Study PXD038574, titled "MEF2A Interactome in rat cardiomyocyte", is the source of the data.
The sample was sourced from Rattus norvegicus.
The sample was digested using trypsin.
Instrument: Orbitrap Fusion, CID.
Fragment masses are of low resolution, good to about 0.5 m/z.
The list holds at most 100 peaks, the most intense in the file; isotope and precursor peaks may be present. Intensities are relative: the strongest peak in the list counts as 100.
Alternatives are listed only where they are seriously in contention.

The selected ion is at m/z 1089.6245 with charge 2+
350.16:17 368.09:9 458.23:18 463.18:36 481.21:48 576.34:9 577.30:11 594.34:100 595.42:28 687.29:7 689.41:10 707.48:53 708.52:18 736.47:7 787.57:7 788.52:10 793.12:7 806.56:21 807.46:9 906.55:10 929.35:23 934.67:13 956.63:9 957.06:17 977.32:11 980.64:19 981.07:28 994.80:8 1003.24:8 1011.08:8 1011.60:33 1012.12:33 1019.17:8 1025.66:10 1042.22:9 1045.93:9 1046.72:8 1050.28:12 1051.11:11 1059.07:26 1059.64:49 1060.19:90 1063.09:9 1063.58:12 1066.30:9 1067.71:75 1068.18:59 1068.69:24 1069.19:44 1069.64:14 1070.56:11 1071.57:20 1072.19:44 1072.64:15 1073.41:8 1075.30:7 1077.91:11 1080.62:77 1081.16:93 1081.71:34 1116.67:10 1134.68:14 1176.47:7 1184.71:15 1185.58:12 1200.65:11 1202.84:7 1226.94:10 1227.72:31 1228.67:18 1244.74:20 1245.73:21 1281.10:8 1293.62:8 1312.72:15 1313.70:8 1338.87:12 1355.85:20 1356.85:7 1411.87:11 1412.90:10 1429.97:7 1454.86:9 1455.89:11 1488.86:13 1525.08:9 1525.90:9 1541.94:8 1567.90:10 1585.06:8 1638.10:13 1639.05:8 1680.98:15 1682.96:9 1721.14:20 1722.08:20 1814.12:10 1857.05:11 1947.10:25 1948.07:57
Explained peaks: {"350.16": "b3-H2O", "368.09": "b3", "458.23": "y4", "463.18": "b4-H2O", "481.21": "b4", "576.34": "b5-H2O", "594.34": "b5", "595.42": "b5+i", "687.29": "y9²⁺", "689.41": "b6-H2O", "707.48": "b6", "708.52": "b6+i", "736.47": "y10²⁺", "788.52": "b7-H2O", "793.12": "y11²⁺", "806.56": "b7", "807.46": "b7+i", "906.55": "a8 or y13²⁺", "934.67": "b8", "956.63": "y14²⁺", "1080.62": "parent-H2O²⁺", "1244.74": "y8", "1355.85": "y9-NH3", "1356.85": "y9-NH3+i", "1454.86": "y10-NH3", "1567.90": "y11-NH3", "1585.06": "y11", "1680.98": "y12-NH3", "1721.14": "b12", "1722.08": "b12+i", "1947.10": "b14"}
What it could be:
  [Acetyl]-SHTILLVQPTK[iTRAQ8plex]RPEGR (prob. 99%)
Mods: acetylation on the N-terminus and an iTRAQ 8-plex tag on K11 | Theoretical neutral mass: 2177.2587 Da | Precursor error: -11.1 ppm | Share of listed intensity explained: 34% | Backbone bonds with an ion: 9 of 15 | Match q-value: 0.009 | Species: Rattus norvegicus | Observed mass: 2177.234 Da